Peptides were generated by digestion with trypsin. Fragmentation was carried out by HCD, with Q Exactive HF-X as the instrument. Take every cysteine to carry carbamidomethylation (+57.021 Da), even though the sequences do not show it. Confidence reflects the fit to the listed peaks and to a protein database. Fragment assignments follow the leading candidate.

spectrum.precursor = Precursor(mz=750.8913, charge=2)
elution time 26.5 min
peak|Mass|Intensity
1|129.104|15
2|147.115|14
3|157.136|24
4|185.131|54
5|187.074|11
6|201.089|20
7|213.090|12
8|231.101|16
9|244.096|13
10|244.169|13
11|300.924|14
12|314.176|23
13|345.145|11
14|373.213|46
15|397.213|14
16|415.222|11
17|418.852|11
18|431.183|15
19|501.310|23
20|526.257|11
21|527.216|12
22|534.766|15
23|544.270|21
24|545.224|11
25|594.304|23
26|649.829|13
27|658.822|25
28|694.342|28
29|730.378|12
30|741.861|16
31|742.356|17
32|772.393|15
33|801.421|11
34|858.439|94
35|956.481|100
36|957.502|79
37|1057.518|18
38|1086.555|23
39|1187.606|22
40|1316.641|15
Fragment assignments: 129.104 -> y1-18, 147.115 -> y1, 157.136 -> a2, 185.131 -> b2, 201.089 -> internal-AE, 213.090 -> internal-ET-18, 231.101 -> internal-ET, 314.176 -> b3, 373.213 -> y3, 397.213 -> b4-18, 415.222 -> b4, 431.183 -> internal-AETE, 501.310 -> y4, 526.257 -> b5-18, 534.766 -> y10-18^2+, 544.270 -> b5, 594.304 -> y11^2+, 649.829 -> y12-18^2+, 658.822 -> y12^2+, 694.342 -> y13^2+, 730.378 -> y6, 801.421 -> y7, 858.439 -> y8, 957.502 -> y9, 1086.555 -> y10, 1187.606 -> y11, 1316.641 -> y12
Possible peptides:
1. IAETEVGANDKPEK: 99%
Calculated mass: 1499.7468 Da; Error: +14.2 ppm; Matched intensity: 72%; Bonds covered: 11 of 13; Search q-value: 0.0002; Measured neutral mass: 1499.768 Da; Residues whose order the peaks leave open: N9-D10, P12-E13